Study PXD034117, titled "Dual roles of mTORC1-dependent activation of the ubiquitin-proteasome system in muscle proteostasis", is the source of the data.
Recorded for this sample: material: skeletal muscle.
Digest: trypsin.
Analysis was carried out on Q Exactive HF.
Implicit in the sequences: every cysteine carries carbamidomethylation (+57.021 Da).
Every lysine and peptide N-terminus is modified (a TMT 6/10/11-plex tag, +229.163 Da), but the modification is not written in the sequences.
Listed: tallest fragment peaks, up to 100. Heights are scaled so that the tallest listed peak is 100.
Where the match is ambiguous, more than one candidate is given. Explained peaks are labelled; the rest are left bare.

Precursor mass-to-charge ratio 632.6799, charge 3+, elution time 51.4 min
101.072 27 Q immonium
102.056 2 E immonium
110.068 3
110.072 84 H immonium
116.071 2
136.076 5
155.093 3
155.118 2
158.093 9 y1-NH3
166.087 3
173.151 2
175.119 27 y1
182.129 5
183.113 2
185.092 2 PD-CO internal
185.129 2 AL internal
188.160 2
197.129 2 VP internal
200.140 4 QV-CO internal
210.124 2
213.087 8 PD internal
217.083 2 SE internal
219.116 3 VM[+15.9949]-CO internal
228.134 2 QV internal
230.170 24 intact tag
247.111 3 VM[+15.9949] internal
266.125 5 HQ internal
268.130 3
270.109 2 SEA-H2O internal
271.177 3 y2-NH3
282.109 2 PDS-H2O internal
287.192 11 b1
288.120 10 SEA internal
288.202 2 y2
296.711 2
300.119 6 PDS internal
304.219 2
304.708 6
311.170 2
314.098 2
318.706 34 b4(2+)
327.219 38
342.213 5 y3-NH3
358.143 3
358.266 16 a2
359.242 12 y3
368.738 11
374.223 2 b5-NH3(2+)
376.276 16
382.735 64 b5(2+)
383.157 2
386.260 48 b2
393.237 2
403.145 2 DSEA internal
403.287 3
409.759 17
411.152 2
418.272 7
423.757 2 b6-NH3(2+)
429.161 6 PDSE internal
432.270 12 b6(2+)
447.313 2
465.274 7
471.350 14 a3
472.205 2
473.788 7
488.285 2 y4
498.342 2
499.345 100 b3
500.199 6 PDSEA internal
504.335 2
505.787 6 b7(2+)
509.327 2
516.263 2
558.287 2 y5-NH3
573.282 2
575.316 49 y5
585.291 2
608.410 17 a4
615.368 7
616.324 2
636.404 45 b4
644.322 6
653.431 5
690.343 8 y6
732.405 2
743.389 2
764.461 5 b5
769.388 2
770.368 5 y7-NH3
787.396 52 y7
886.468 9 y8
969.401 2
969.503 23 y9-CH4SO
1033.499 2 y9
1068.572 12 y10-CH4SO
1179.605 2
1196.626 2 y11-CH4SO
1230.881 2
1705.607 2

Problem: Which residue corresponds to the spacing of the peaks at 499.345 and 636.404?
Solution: Here the gap is 137.059, a match for histidine (H) with its residue mass of 137.059.

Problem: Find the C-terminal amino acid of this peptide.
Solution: Arginine, written R.

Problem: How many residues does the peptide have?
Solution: 15 residues long.

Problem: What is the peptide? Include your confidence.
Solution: GVLHQVM[+15.9949]VPDSEALR
Confidence in the match: 0.99